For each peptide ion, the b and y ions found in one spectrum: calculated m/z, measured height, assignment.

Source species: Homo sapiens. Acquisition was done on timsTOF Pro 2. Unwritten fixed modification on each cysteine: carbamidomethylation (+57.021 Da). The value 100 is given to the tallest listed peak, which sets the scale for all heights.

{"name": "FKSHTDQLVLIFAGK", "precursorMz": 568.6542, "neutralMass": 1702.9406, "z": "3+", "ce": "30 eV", "mz_values": [275.171, 358.672, 374.242, 422.240, 422.701, 479.243, 528.777, 535.324, 585.319, 641.861, 648.408, 671.380, 716.336, 747.476, 778.943, 844.395, 957.479, 1056.547, 1103.646, 1169.631], "intensity_values": [67, 66, 12, 38, 88, 100, 87, 58, 45, 40, 58, 98, 35, 58, 57, 39, 99, 13, 24, 42], "ann": ["y(3)", "b(6)^2", "y(7)^2", "y(4)", "b(7)^2", "b(8)^2", "b(9)^2", "y(5)", "b(10)^2", "b(11)^2", "y(6)", "y(12)^2", "b(6)", "y(7)", "y(14)^2", "b(7)", "b(8)", "b(9)", "y(10)", "b(10)"]}

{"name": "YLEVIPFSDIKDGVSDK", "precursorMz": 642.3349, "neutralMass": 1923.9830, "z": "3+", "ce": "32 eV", "mz_values": [277.155, 349.172, 406.197, 505.262, 505.266, 532.267, 605.801, 620.289, 654.328, 710.870, 710.872, 748.384, 760.404, 861.468, 862.471, 976.495, 1063.527, 1210.595, 1307.648], "intensity_values": [61, 22, 24, 100, 21, 28, 29, 50, 71, 57, 64, 12, 19, 19, 13, 19, 9, 9, 10], "ann": ["b(2)", "y(3)", "b(3)", "y(5)", "b(4)", "y(10)^2", "y(11)^2", "y(6)", "y(12)^2", "y(13)^2", "b(12)^2", "y(7)", "y(14)^2", "y(8)", "b(7)", "y(9)", "y(10)", "y(11)", "y(12)"]}

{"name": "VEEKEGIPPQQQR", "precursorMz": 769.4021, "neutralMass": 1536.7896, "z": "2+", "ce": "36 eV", "mz_values": [229.118, 358.161, 486.256, 615.298, 672.320, 753.400, 785.404, 866.484, 923.506, 1363.685], "intensity_values": [43, 66, 78, 66, 78, 100, 91, 17, 52, 17], "ann": ["b(2)", "b(3)", "b(4)", "b(5)", "b(6)", "y(6)", "b(7)", "y(7)", "y(8)", "b(12)"]}

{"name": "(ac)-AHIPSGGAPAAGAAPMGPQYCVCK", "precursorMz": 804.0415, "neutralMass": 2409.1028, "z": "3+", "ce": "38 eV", "mz_values": [307.143, 364.198, 406.212, 415.711, 429.186, 451.230, 477.712, 486.749, 515.259, 605.304, 620.270, 662.326, 729.306, 733.363, 901.453, 954.417, 1011.439, 1023.963, 1029.511, 1100.548, 1142.479, 1171.585, 1239.532, 1310.569, 1509.665], "intensity_values": [8, 29, 37, 90, 9, 38, 43, 100, 32, 8, 44, 16, 9, 25, 24, 19, 8, 37, 64, 19, 60, 8, 18, 23, 15], "ann": ["y(2)", "b(3)", "y(3)", "b(9)^2", "y(6)^2", "b(10)^2", "y(7)^2", "b(11)^2", "b(12)^2", "b(6)", "y(10)^2", "b(7)", "y(5)", "b(8)", "b(10)", "y(7)", "y(8)", "y(21)^2", "b(12)", "b(13)", "y(9)", "b(14)", "y(10)", "y(11)", "y(14)"]}

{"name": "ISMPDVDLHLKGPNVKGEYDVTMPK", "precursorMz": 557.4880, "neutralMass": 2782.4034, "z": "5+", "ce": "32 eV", "mz_values": [375.206, 476.254, 575.322, 584.289, 625.334, 690.349, 739.371, 853.412, 957.001, 1039.476, 1167.571, 1270.630, 1380.683], "intensity_values": [43, 68, 54, 42, 32, 37, 27, 11, 100, 75, 54, 41, 39], "ann": ["y(3)", "y(4)", "y(5)", "y(10)^2", "b(11)^2", "y(6)", "y(13)^2", "y(7)", "y(17)^2", "y(9)", "y(10)", "b(23)^2", "y(12)"]}

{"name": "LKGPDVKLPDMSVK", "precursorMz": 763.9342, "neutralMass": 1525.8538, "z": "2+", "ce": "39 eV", "mz_values": [464.254, 511.287, 676.333, 917.512, 1016.581, 1194.655, 1285.682], "intensity_values": [85, 21, 25, 19, 100, 51, 98], "ann": ["y(4)", "b(5)", "y(6)", "y(8)", "y(9)", "b(11)", "y(12)"]}